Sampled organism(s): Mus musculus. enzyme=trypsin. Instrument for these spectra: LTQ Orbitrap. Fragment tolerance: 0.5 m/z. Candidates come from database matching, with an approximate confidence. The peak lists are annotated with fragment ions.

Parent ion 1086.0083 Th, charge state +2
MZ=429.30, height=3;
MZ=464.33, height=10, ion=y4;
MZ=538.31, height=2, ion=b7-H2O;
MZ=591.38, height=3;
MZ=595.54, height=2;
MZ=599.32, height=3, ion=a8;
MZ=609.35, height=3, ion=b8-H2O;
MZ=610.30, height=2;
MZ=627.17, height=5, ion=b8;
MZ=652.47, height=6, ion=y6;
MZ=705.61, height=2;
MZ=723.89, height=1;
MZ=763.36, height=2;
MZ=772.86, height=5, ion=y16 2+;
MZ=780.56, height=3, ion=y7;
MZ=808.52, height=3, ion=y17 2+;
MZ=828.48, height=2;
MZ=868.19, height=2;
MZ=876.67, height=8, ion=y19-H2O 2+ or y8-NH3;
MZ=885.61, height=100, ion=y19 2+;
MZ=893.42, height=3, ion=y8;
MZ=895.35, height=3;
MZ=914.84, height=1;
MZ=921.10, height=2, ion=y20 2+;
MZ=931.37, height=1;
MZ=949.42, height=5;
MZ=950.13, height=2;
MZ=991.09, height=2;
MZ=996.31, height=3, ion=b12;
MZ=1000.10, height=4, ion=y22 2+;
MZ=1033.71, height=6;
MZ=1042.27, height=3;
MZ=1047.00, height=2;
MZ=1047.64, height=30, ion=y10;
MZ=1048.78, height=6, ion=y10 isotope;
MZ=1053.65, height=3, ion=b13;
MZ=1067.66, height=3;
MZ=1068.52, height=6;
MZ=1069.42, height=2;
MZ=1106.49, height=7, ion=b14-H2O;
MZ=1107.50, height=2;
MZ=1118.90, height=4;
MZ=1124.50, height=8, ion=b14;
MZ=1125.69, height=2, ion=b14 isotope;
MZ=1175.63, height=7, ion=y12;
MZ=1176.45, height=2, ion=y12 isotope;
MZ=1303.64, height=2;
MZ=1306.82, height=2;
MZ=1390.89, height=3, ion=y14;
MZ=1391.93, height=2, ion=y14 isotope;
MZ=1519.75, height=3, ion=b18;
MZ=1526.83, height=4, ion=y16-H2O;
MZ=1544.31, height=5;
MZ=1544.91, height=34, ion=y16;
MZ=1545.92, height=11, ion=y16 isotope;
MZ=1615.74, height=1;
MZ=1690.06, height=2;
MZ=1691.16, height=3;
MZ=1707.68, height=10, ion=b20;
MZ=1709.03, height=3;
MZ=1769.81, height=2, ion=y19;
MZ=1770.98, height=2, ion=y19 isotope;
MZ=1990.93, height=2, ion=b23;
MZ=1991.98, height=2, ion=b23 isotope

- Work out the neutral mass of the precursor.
  Computed: 2170.002 Da. Method: (m/z − 1.00728) × 2.

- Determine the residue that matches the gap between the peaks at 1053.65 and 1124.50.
  Spacing 70.85 -> alanine (A), residue mass 71.04.

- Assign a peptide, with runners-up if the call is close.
  GDTGAPGAPGSQGAPGLQGMPGER[Label:13C(6)]
Estimated probability: 99%
Alternatives: none close

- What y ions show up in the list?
  y4, y6, y7, y8, y10, y12, y14, y16, y17, y19, y20 and y22.

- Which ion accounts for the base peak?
  The annotation at m/z 885.61 is y19 2+, which stands for the last 19 residues (PGAPGSQGAPGLQGMPGER), charge 2+.

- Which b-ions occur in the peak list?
  b8, b12, b13, b14, b18, b20 and b23.